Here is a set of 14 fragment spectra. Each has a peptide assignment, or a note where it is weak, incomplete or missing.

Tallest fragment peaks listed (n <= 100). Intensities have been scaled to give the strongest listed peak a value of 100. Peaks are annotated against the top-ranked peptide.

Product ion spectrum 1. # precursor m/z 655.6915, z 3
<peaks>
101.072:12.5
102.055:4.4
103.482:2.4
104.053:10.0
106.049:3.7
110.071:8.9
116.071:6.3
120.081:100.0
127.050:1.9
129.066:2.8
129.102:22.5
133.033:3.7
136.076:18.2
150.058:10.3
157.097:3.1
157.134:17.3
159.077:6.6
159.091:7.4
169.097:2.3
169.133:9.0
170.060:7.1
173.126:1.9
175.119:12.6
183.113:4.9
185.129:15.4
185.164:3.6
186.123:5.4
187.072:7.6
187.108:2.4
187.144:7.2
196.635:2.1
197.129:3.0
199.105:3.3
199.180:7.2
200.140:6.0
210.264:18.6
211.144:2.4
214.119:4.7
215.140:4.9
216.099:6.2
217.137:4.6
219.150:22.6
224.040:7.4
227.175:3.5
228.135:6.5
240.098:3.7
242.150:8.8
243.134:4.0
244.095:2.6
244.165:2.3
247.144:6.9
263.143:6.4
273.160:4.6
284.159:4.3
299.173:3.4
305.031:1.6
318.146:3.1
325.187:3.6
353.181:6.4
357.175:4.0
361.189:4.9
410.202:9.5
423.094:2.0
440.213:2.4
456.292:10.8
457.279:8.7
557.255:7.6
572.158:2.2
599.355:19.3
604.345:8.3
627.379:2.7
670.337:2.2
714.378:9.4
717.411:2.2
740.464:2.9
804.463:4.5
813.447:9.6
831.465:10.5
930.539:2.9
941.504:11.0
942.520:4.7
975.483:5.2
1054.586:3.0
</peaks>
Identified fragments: 101.072 is immonium Q, 102.055 is immonium E, 157.134 is a2, 175.119 is y1, 185.129 is b2, 456.292 is y4, 557.255 is b6, 599.355 is y5, 670.337 is b7, 714.378 is y6, 813.447 is y7, 941.504 is y8, 1054.586 is y9
Match: ALEDAGIQIIQVDE(+14.02)PALR
Assignment confidence: 90%
Error: -2.6 ppm; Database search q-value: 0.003; Protein's organism: Bacillus subtilis; Precursor neutral mass: 1964.053 Da

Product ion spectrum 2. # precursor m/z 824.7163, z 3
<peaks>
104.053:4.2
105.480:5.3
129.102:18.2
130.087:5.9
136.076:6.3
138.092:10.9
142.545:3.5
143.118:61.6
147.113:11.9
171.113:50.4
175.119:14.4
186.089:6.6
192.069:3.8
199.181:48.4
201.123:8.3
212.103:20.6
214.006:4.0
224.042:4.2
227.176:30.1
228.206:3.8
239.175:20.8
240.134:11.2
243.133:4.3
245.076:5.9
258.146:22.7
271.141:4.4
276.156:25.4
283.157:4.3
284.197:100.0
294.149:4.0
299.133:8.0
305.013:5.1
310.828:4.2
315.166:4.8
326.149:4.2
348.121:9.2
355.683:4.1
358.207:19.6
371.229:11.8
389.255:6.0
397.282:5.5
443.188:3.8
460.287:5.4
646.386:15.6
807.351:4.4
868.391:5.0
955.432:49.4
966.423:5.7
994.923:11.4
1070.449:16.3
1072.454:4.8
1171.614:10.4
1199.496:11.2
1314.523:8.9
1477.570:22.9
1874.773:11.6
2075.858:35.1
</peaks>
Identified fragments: 129.102 is y1-18, 130.087 is y1-17, 136.076 is immonium Y, 143.118 is a2, 147.113 is y1, 171.113 is b2, 199.181 is int II-28, 201.123 is int LS, 212.103 is int PN, 227.176 is int II, 245.076 is int DE, 258.146 is y2-18, 276.156 is y2, 284.197 is b3, 299.133 is int PNS, 315.166 is int LSGG, 326.149 is int GGPN, 371.229 is int ILSG, 397.282 is b4, 868.391 is y6, 955.432 is y7, 966.423 is y16(2+), 994.923 is y17(2+), 1070.449 is y8, 1199.496 is y9, 1314.523 is y10, 1477.570 is y11, 1874.773 is y15, 2075.858 is y18
Match: GIILSGGPNSVYDEN[+0.9840]SFRC[+71.0371]DEK
Assignment confidence: 90%
Protein's organism: Bacillus subtilis; Precursor neutral mass: 2471.127 Da

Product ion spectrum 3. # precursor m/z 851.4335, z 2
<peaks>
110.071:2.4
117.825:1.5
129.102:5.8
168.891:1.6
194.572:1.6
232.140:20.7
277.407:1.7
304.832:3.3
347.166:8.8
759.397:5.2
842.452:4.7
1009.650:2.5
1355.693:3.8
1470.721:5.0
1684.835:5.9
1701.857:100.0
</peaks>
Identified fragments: 232.140 is y2, 347.166 is y3, 759.397 is y7, 1355.693 is b12, 1470.721 is b13, 1701.857 is parent
Match: RMLQEAVDALIDN(+0.98)GR
Assignment confidence: 60%
Precursor neutral mass: 1700.852 Da

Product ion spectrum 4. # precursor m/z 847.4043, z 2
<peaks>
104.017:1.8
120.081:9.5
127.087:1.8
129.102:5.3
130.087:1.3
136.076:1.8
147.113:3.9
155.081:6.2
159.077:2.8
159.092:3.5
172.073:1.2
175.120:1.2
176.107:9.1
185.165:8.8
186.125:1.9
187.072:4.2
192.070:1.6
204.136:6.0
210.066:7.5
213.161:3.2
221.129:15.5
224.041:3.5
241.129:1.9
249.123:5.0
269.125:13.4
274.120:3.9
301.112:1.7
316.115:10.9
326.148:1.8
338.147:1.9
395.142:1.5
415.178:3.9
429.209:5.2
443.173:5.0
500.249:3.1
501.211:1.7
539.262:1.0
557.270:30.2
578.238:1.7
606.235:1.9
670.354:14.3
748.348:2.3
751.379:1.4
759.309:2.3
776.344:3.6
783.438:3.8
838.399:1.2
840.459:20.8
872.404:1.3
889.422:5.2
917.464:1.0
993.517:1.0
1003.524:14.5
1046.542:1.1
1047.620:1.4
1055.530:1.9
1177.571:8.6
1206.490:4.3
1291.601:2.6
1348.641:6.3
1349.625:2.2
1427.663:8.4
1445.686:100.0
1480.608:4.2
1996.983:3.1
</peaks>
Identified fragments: 120.081 is immonium F, 127.087 is int PG-28, 129.102 is y1-18, 130.087 is y1-17, 136.076 is immonium Y, 147.113 is y1, 155.081 is int PG, 172.073 is int GN, 186.125 is y2-18, 204.136 is y2, 221.129 is a2, 249.123 is b2, 269.125 is int PGN, 395.142 is int C[+71.0371]YG, 429.209 is y5, 443.173 is int PGNC[+71.0371], 500.249 is y6, 557.270 is y7, 606.235 is int PGNC[+71.0371]Y, 670.354 is y8, 783.438 is y9, 838.399 is parent-18(2+), 840.459 is y10, 1003.524 is y11, 1177.571 is y12, 1348.641 is y14, 1445.686 is y15
Match: FTPGNC[+71.0371]YGLIGAN[-17.0265]GAGK
Assignment confidence: 40%
Precursor neutral mass: 1692.794 Da

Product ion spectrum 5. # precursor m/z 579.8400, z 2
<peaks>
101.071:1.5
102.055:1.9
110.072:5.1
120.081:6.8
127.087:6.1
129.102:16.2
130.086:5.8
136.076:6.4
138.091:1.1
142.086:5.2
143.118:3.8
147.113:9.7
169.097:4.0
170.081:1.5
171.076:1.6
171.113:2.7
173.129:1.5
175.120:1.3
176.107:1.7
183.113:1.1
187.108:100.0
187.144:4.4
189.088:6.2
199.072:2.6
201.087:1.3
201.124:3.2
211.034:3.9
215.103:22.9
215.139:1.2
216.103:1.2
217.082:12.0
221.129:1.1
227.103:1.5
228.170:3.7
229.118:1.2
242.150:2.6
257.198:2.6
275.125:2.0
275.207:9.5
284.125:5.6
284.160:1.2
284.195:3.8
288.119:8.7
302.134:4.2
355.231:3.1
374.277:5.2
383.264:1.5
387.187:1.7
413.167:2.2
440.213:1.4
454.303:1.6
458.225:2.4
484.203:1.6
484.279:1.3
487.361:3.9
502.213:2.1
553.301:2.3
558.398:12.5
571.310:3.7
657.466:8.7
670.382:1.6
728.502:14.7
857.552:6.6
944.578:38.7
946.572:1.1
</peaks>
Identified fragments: 102.055 is immonium E, 129.102 is y1-18, 130.086 is y1-17, 143.118 is int AV-28, 147.113 is y1, 171.113 is int AV, 187.108 is a2, 189.088 is int SE-28, 199.072 is int SE-18, 201.087 is int EA, 215.103 is b2, 217.082 is int SE, 228.170 is int VK, 242.150 is int AVA, 257.198 is y2-18, 275.207 is y2, 284.125 is b3-18, 284.195 is int VAL, 288.119 is int SEA, 302.134 is b3, 355.231 is int AVAL, 374.277 is y3, 383.264 is int VALV, 387.187 is int VSEA, 413.167 is b4-18, 484.203 is b5-18, 487.361 is y4, 502.213 is b5, 558.398 is y5, 657.466 is y6, 728.502 is y7, 857.552 is y8, 944.578 is y9
Match: DVSEAVALVKK
Assignment confidence: 99%
Error: -0.1 ppm; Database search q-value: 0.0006; Protein's organism: Bacillus subtilis; Precursor neutral mass: 1157.665 Da; Cleavage: one end was not made by the enzyme

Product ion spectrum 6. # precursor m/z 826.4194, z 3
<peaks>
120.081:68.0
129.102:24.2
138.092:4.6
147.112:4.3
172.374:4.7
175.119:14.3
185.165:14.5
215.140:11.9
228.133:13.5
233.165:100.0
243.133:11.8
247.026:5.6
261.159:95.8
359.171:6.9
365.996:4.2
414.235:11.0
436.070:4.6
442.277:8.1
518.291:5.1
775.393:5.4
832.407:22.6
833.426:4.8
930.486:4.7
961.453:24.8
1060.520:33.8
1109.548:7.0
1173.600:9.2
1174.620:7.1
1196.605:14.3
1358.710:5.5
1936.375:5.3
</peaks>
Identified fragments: 120.081 is immonium F, 175.119 is y1, 215.140 is int TL, 233.165 is a2, 243.133 is int IE, 261.159 is b2, 414.235 is int LN(+0.98)GK, 518.291 is y4, 775.393 is y7, 832.407 is y8, 930.486 is y18(2+), 961.453 is y9, 1060.520 is y10, 1173.600 is y11, 1358.710 is y13
Match: LFIEDSGELN(+0.98)GKIVEGAGETLER
Assignment confidence: 85%
Error: +1.2 ppm; Protein's organism: Bacillus subtilis; Precursor neutral mass: 2476.236 Da

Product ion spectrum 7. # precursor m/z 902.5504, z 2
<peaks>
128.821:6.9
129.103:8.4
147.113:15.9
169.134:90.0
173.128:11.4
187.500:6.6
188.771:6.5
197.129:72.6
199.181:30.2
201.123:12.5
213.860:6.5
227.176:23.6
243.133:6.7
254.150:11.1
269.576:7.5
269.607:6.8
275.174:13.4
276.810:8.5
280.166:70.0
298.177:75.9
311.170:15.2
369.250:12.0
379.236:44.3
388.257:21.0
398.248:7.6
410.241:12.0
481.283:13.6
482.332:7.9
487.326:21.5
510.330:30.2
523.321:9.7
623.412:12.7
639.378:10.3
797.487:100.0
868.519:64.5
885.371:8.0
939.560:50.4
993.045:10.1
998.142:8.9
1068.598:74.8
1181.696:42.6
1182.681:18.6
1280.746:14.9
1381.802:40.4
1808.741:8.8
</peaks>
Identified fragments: 129.103 is y1-18, 147.113 is y1, 169.134 is int PV-28, 173.128 is int VT-28, 197.129 is int PV, 199.181 is a2, 201.123 is int VT, 227.176 is b2, 243.133 is int IE, 275.174 is y2, 280.166 is int PVT-18, 298.177 is int PVT, 311.170 is int PNV, 388.257 is y3, 410.241 is int PNVV, 487.326 is y4, 510.330 is int PVTVI, 523.321 is int PNVVL, 623.412 is b6, 797.487 is y7, 868.519 is y8, 939.560 is y9, 1068.598 is y10, 1181.696 is y11, 1280.746 is y12, 1381.802 is y13
Match: LIPVTVIEAAPNVVLQK
Assignment confidence: 99%
Error: -0.4 ppm; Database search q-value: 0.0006; Protein's organism: Bacillus subtilis; Precursor neutral mass: 1803.086 Da; Cleavage: one end was not made by the enzyme

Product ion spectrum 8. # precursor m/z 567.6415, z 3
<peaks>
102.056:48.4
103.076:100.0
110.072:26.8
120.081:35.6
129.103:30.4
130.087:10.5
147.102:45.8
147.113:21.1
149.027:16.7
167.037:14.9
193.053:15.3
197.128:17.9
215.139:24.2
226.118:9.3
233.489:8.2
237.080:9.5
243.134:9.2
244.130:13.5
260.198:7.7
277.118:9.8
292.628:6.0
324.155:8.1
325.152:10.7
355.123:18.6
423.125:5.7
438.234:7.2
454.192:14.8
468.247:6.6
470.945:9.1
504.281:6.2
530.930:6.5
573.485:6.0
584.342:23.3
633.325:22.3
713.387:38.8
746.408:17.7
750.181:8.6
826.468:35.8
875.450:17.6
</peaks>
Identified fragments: 102.056 is immonium E, 120.081 is immonium F, 129.103 is y1-18, 130.087 is y1-17, 147.113 is y1, 226.118 is b2-18, 244.130 is b2, 260.198 is y2, 325.152 is int N(-17.03)GAV, 355.123 is int EN(-17.03)GA, 438.234 is b7(2+), 504.281 is b4, 584.342 is y6, 633.325 is b5, 713.387 is y7, 746.408 is b6, 826.468 is y8, 875.450 is b7
Match: KDLFELELEN(-17.03)GAVLK
Assignment confidence: 70%
Precursor neutral mass: 1699.903 Da

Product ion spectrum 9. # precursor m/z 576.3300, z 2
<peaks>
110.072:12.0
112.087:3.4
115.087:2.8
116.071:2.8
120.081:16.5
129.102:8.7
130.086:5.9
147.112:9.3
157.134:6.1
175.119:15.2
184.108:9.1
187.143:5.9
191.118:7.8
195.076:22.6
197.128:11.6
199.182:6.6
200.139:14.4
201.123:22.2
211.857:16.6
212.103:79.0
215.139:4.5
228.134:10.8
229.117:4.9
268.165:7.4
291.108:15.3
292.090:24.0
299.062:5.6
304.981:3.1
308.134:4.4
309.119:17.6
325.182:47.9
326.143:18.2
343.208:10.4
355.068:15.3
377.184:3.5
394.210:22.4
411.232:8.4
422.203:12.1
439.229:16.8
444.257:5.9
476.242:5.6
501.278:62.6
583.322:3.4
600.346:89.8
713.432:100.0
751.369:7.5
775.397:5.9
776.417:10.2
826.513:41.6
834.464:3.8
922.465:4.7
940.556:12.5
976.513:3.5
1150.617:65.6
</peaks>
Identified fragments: 184.108 is a2, 195.076 is b2-17, 200.139 is int NI-28, 212.103 is b2, 228.134 is int NI, 308.134 is b3-18, 309.119 is b3-17, 326.143 is b3, 343.208 is y3, 411.232 is a4, 422.203 is b4-17, 439.229 is b4, 444.257 is y4, 501.278 is y5, 583.322 is y6-17, 600.346 is y6, 713.432 is y7, 826.513 is y8, 940.556 is y9
Match: NPNIIVGTPGR(+14.02)
Assignment confidence: 55%
Precursor neutral mass: 1150.645 Da

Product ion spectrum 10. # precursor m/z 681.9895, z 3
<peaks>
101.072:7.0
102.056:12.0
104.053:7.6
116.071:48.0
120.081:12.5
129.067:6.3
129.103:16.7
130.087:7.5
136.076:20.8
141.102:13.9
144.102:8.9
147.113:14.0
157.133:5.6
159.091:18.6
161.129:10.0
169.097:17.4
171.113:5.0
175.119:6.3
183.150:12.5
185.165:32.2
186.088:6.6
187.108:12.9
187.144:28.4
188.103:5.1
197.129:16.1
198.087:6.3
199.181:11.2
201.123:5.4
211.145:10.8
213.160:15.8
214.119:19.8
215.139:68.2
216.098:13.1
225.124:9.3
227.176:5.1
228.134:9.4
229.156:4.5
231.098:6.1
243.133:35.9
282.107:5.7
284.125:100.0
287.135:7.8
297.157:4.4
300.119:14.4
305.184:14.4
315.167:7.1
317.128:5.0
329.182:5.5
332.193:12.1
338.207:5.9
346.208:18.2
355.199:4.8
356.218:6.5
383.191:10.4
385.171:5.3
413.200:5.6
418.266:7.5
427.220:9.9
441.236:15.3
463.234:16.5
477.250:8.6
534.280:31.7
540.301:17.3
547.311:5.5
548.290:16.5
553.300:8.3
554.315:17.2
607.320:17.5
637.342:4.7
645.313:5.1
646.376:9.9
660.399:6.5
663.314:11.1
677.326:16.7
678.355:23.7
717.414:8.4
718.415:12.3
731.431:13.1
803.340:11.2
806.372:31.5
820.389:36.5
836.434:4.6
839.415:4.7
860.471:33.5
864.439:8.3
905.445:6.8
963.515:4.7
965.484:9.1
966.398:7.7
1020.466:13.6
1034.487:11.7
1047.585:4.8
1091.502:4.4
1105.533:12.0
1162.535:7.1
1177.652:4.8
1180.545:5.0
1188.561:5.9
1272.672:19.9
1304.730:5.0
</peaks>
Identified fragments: 102.056 is immonium E, 120.081 is immonium F, 136.076 is immonium Y, 159.091 is immonium W, 175.119 is y1, 607.320 is y5, 677.326 is y11-17(2+), 678.355 is y6, 803.340 is b6, 864.439 is y7, 965.484 is y8, 966.398 is b7, 1162.535 is b9-18, 1180.545 is b9
Match: TRDWDEYLTWAAE(+14.02)AFR
Assignment confidence: 35%
Precursor neutral mass: 2042.947 Da

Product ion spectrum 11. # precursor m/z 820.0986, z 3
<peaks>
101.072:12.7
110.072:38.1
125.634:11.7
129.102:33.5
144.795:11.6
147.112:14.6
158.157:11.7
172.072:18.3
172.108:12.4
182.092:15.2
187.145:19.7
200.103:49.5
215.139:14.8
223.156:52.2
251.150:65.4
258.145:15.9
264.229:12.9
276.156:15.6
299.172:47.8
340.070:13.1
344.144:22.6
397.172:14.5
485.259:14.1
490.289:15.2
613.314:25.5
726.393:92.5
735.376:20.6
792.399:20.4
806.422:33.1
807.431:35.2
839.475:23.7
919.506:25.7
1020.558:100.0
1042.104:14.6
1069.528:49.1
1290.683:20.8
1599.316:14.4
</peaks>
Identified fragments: -
Match: unidentified
Precursor neutral mass: 2457.274 Da

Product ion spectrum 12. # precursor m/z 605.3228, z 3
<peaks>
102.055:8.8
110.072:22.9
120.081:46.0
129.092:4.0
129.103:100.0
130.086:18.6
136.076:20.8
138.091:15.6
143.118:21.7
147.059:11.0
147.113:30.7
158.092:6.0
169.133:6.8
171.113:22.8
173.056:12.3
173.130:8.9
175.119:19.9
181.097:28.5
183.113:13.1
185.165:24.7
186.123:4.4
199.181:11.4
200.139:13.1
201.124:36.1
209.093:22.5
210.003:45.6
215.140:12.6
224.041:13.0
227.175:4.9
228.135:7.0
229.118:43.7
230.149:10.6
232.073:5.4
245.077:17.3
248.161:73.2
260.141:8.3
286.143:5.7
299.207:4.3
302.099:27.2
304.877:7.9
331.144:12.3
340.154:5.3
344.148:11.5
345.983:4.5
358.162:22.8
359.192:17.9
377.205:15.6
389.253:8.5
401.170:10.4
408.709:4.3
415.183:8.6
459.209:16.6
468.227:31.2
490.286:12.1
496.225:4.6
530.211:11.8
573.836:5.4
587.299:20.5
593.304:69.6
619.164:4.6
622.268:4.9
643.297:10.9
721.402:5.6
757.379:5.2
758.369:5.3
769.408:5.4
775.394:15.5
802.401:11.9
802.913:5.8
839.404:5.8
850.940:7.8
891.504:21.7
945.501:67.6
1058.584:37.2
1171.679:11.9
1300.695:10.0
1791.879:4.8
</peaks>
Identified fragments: -
Match: no peptide assigned
Precursor neutral mass: 1812.947 Da

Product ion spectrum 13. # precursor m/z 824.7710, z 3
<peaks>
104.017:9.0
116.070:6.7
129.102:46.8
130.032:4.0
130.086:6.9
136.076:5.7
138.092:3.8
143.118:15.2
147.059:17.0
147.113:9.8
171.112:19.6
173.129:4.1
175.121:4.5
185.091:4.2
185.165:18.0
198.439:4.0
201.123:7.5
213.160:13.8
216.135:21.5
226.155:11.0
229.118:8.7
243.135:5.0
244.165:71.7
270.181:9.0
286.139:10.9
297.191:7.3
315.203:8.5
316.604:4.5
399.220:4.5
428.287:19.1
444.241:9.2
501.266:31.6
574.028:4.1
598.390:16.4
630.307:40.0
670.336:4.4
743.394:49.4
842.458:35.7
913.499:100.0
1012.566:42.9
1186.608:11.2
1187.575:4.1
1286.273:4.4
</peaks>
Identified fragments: 129.102 is y1-18, 130.086 is y1-17, 143.118 is int IG-28, 147.113 is y1, 171.112 is int IG, 185.165 is int VI-28, 201.123 is int ID-28, 213.160 is int VI, 216.135 is b2, 226.155 is y2-18, 229.118 is int ID, 243.135 is int LE, 244.165 is y2, 270.181 is int VIG, 286.139 is int GID, 297.191 is b3-18, 315.203 is b3, 399.220 is int IGID, 428.287 is b4, 444.241 is y4, 501.266 is y5, 598.390 is b6, 630.307 is y6, 743.394 is y7, 842.458 is y8, 913.499 is y9, 1012.566 is y10, 1186.608 is y11
Match: SKVIGIDLGTTNSC[+71.0371]VAVLEGGE[+14.0157]PK
Assignment confidence: 40%
Precursor neutral mass: 2471.291 Da

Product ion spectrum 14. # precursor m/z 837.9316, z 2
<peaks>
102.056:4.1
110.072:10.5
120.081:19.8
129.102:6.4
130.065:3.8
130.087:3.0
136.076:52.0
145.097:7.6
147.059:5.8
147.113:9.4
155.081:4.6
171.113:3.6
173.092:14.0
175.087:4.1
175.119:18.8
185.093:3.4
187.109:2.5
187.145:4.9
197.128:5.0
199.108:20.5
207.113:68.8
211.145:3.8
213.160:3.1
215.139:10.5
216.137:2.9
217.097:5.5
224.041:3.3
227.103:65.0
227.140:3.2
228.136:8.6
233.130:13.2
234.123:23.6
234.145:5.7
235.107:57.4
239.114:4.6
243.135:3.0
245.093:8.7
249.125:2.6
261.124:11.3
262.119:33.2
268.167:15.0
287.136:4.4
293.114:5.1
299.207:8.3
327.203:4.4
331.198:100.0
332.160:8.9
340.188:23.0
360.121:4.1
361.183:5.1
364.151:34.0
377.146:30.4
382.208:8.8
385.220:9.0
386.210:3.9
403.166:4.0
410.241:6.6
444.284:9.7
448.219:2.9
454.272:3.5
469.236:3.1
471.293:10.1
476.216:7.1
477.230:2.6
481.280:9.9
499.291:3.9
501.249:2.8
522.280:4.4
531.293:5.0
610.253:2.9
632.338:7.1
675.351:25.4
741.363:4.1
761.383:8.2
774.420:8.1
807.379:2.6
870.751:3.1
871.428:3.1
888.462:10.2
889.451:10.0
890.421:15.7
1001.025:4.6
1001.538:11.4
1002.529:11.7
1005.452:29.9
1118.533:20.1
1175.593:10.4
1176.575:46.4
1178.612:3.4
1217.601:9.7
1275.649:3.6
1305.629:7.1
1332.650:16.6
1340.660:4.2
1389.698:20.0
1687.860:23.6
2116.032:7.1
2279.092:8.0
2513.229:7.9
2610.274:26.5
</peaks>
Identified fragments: 129.102 is y1-18, 130.087 is y1-17, 145.097 is a2, 147.113 is y1, 155.081 is b2-18, 173.092 is b2, 216.137 is y2-18, 228.136 is int LGG, 234.145 is y2, 268.167 is b3-18, 327.203 is int LGGV, 331.198 is y3, 382.208 is b5-18, 403.166 is int C[+71.0371]LN[+0.9840], 444.284 is y4, 471.293 is a6, 481.280 is b6-18, 499.291 is b6, 675.351 is y6, 774.420 is y7, 871.428 is y8-18, 889.451 is y8, 1002.529 is y9, 1176.575 is y10, 1275.649 is y11, 1332.650 is y12, 1389.698 is y13
Match: ATLGGVC[+71.0371]LN[+0.9840]VGC[+71.0371]IPSK
Assignment confidence: 85%
Protein's organism: Bacillus subtilis; Precursor neutral mass: 1673.849 Da

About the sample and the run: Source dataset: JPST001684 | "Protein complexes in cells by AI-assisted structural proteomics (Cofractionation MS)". Taxon: Bacillus subtilis subsp. subtilis str. 168. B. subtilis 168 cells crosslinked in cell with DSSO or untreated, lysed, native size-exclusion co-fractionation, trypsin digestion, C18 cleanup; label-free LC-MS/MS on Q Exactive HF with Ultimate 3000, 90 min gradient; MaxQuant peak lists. Proteolytic enzyme: trypsin.